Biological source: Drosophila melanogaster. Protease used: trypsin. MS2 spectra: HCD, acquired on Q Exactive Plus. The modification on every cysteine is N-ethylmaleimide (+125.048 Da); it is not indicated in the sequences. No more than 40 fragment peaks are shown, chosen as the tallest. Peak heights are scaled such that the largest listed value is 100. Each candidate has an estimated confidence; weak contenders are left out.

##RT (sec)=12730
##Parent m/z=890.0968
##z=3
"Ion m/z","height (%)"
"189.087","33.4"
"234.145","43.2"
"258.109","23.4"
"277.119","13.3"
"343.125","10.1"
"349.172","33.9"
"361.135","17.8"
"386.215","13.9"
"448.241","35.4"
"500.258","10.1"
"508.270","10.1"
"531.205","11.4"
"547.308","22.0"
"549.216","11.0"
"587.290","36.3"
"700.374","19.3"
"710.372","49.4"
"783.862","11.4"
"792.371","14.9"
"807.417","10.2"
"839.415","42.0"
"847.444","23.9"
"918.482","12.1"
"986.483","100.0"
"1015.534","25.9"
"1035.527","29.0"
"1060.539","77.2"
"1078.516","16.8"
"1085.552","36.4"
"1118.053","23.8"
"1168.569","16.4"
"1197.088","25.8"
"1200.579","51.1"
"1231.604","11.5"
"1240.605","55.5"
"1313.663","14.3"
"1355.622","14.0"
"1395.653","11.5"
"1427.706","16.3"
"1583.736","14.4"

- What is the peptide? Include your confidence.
  STSGTDPYRLYNLDVFEYVVDSK, 99%

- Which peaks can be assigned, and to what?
  189.09 (b2) | 234.15 (y2) | 258.11 (b3-H2O) | 277.12 (internal FE) | 349.17 (y3) | 361.14 (internal SGTD) | 448.24 (y4) | 531.21 (b6-H2O) | 547.31 (y5) | 549.22 (b6) | 710.37 (y6) | 783.86 (b14-NH3++) | 792.37 (b14++) | 807.42 (internal PYRLYN) | 839.42 (y7) | 986.48 (y8) | 1060.54 (y17++) | 1078.52 (b10) | 1085.55 (y9) | 1118.05 (y18++) | 1168.57 (y19++) | 1197.09 (y20++) | 1200.58 (y10) | 1231.60 (y21-H2O++) | 1240.61 (y21++) | 1313.66 (y11) | 1355.62 (b12) | 1427.71 (y12) | 1583.74 (b14)

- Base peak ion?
  Peak at m/z 986.483, assigned y8: the last 8 residues (FEYVVDSK), charge 1+.